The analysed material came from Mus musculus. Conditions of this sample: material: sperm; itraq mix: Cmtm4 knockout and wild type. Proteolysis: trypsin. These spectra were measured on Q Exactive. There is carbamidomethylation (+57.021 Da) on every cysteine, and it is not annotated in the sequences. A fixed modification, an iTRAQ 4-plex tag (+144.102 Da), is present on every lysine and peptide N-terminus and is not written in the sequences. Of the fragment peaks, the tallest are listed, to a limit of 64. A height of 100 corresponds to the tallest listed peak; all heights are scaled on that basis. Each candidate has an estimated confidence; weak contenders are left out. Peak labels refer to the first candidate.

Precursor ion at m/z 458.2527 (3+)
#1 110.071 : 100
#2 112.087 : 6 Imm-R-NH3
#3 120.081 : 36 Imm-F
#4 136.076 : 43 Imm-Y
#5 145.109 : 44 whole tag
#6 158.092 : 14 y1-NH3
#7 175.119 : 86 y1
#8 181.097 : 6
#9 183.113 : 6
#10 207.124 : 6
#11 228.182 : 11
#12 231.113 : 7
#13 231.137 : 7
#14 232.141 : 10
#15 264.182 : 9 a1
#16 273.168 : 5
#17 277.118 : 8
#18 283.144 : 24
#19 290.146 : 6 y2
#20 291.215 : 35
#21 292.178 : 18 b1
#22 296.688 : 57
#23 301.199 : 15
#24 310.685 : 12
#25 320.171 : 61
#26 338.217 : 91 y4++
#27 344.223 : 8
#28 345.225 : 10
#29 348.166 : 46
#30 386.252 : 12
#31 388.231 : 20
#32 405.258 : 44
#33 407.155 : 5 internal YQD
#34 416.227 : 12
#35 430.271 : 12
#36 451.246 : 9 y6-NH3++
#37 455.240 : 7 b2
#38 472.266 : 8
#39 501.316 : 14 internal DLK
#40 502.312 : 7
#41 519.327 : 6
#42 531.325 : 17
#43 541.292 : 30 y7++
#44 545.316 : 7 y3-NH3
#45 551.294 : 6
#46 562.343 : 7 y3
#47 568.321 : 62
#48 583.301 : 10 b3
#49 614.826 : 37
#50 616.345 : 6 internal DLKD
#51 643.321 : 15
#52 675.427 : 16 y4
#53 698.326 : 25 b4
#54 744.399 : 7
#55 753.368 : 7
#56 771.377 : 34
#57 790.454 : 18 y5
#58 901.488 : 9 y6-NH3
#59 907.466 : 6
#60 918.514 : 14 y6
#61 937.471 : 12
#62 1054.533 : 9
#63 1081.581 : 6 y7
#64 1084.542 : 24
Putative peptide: FYQDLKDR (0.99)
Modified residues: only the fixed ones; Calculated mass: 1371.7390 Da; Precursor error: -2.0 ppm; Cleavages seen: 7 of 7; Organism: Mus musculus; Precursor neutral mass: 1371.736 Da